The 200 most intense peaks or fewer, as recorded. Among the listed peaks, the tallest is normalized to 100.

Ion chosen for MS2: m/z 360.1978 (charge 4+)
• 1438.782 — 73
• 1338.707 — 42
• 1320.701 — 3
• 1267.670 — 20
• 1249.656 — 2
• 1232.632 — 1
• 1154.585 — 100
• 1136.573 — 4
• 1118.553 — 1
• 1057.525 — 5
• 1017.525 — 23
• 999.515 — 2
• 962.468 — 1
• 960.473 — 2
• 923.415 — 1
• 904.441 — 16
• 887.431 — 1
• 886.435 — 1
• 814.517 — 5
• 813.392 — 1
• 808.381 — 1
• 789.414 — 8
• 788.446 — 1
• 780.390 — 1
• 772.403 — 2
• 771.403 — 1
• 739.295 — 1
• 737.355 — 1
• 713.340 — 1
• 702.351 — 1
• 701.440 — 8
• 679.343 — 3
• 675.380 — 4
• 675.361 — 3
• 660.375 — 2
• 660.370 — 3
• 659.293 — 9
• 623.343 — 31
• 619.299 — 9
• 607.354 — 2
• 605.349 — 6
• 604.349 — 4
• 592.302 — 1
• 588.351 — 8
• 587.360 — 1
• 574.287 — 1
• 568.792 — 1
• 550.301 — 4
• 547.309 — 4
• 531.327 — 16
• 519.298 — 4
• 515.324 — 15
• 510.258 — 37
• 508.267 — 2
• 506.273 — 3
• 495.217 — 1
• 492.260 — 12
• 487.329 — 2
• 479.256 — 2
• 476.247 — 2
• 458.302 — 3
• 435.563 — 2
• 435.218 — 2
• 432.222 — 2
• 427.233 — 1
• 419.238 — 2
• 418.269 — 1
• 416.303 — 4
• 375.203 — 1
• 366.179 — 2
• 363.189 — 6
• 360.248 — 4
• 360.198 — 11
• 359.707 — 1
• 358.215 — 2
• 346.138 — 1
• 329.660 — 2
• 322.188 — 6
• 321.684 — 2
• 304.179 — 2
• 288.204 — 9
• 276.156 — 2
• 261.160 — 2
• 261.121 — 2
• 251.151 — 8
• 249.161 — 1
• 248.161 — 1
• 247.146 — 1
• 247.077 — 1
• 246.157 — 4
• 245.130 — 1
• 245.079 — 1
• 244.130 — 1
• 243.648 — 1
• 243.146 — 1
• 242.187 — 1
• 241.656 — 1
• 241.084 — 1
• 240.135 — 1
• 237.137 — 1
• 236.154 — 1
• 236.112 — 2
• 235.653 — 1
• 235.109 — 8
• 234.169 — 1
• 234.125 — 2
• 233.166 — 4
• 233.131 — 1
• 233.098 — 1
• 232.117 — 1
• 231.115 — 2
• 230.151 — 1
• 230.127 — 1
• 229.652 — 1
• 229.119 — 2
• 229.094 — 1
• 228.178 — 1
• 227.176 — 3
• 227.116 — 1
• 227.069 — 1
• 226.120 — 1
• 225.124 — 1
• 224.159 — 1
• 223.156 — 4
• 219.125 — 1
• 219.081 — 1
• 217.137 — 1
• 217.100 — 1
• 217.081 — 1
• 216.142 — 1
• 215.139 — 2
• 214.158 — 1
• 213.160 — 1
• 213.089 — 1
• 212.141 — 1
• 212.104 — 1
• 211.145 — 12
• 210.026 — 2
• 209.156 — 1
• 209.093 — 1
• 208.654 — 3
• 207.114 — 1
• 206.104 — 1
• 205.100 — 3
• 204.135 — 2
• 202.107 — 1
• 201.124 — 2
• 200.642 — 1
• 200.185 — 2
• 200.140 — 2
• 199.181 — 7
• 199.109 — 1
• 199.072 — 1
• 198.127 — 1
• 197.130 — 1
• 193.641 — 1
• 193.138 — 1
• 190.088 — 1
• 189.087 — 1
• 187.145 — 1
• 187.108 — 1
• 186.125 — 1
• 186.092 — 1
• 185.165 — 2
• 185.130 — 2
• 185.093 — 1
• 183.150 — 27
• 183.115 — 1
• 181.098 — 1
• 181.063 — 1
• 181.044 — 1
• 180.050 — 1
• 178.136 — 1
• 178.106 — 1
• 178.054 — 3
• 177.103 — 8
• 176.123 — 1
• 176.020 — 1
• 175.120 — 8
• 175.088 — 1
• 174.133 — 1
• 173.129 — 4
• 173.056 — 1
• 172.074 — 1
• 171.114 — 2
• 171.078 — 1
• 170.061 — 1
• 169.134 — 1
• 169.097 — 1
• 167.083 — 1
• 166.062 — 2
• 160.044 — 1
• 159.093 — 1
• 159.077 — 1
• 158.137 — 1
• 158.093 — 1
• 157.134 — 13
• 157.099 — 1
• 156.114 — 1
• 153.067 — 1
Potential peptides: {"VALHLDEEDKLR": 0.99}
PTMs: none | Molecular formula: C62H104N18O21 | Theoretical neutral mass: 1436.7623 Da | Precursor mass error: -0.2 ppm | Matched intensity: 38% | Bonds covered: 11 of 11 | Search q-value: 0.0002 | Measured neutral mass: 1436.762 Da
Peak assignments: 158.093 = y1-NH3 | 171.114 = b2 | 175.120 = y1 | 176.123 = y1 13C | 200.140 = y3-NH3 2+ | 200.642 = y3-NH3 2+ 13C | 208.654 = y3 2+ | 209.156 = y3 2+ 13C | 288.204 = y2 | 321.684 = y5-H2O 2+ | 322.188 = internal ALH | 360.198 = parent 4+ | 366.179 = internal HLD | 416.303 = y3 | 531.327 = y4 | 568.792 = y9-H2O 2+ | 660.370 = y5 | 771.403 = y6-H2O | 789.414 = y6 | 886.435 = y7-H2O | 887.431 = y7-H2O 13C | 904.441 = y7 | 999.515 = y8-H2O | 1017.525 = y8 | 1136.573 = y9-H2O | 1154.585 = y9 | 1249.656 = y10-H2O | 1267.670 = y10 | 1320.701 = y11-H2O | 1338.707 = y11

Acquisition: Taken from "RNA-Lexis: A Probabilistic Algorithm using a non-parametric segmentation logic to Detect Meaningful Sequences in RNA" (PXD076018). Origin (species): Homo sapiens. The protease used was trypsin. Acquisition was done on Orbitrap Exploris 480. Note that fragments of known charge are reported as if singly charged.